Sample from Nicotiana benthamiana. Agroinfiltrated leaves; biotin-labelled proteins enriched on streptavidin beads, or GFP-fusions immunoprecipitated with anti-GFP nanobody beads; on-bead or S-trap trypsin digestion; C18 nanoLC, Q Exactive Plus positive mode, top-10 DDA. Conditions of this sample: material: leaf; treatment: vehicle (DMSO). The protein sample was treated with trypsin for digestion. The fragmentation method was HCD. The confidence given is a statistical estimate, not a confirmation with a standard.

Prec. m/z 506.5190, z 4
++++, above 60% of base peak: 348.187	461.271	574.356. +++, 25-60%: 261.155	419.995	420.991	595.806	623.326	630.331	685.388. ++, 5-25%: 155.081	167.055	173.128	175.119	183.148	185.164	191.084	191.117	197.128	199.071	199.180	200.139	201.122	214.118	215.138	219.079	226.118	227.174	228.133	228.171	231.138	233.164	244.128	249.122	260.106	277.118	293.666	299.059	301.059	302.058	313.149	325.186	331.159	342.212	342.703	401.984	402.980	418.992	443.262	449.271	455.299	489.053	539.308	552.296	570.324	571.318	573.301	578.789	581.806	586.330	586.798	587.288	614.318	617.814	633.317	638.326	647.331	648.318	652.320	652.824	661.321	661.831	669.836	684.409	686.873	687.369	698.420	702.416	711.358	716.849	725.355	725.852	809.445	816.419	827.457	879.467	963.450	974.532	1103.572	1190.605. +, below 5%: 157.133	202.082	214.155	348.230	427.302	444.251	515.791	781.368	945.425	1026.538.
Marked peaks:
261.155 y(2) +NK
348.187 y(3) +S
461.271 y(4) +L
231.138 y(4)++
574.356 y(5) +L
702.416 y(6) +Q
228.171 b(2) +KV
342.212 b(3) +N
455.299 b(4) +L
570.324 b(5) +D
698.420 b(6) +K
827.457 b(7) +E
974.532 b(8) +F
1103.572 b(9) +E
552.296 b(9)++
1190.605 b(10) +S
595.806 b(10)++
661.321 b(11)++ +M
725.355 b(12)++ +Q
244.128 y(2)-NH3
331.159 y(3)-NH3
443.262 y(4)-H2O
444.251 y(4)-NH3
684.409 y(6)-H2O
685.388 y(6)-NH3
342.703 y(6)-H2O++
816.419 y(7)-NH3
325.186 b(3)-NH3
809.445 b(7)-H2O
586.798 b(10)-H2O++
587.288 b(10)-NH3++
652.320 b(11)-H2O++
716.849 b(12)-NH3++
427.302 a(4)
173.128 int(LS-CO)
191.084 int(SM-CO)
199.180 int(LL-CO)
200.139 int(NL-CO)
201.122 int(LS)
202.082 int(SN)
214.118 int(VN)
219.079 int(SM)
227.174 int(LL)
228.133 int(NL)
249.122 int(EF-CO)
260.106 int(MQ)
277.118 int(EF)
652.824 b(11)-H2O++ 13C
725.852 b(12)++ 13C
Interpretation: KVNLDKEFESMQLLSNK (confidence 0.99)
PTMs: none | Formula: C88H147N23O29S | Precursor mass error: +0.7 ppm | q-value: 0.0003